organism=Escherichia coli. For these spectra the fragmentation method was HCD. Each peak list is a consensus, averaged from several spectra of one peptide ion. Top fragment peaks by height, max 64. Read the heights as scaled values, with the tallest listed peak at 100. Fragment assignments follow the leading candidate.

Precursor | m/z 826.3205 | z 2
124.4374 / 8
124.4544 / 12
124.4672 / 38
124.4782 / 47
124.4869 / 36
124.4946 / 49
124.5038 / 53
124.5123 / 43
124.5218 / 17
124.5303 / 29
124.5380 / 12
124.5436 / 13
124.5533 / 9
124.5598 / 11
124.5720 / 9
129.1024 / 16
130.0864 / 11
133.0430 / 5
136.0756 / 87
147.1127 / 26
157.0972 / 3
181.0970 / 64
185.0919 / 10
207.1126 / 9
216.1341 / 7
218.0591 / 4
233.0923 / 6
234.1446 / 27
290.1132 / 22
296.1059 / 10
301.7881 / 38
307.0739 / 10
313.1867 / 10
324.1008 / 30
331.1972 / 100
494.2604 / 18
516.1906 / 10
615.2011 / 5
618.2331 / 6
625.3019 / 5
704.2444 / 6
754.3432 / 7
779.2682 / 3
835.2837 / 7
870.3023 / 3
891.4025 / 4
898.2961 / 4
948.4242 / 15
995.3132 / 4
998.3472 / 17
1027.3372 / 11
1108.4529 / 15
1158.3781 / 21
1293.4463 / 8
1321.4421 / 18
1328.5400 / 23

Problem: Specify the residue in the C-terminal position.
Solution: K = lysine.

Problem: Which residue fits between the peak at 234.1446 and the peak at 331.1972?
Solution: Gap of 97.0526 observed, consistent with residue mass 97.0528 for proline (P).

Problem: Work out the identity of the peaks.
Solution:
129.1024 y1-H2O
130.0864 y1-NH3
133.0430 immonium C(cam)
136.0756 immonium Y
147.1127 y1
157.0972 internal PS-CO
185.0919 internal PS
216.1341 y2-H2O
218.0591 internal C[Carbamidomethyl]G
234.1446 y2
296.1059 a2
313.1867 y3-H2O
324.1008 b2
331.1972 y3
494.2604 y4
625.3019 y5
754.3432 y6
870.3023 a7
891.4025 y7
898.2961 b7
948.4242 y8
1027.3372 b8
1108.4529 y9
1158.3781 b9
1293.4463 a10
1321.4421 b10
1328.5400 y11

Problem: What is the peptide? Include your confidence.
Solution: YC[Carbamidomethyl]GYC[Carbamidomethyl]GHEMYPSK, 0.99

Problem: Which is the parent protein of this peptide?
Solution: NAD-capped RNA hydrolase NudC (nudC, P32664), residues 97 to 109.

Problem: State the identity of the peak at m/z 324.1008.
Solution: The ion at m/z 324.1008 is b2, corresponding to the first 2 residues (YC), charge 1+.

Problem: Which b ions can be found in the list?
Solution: b2, b7, b8, b9 and b10.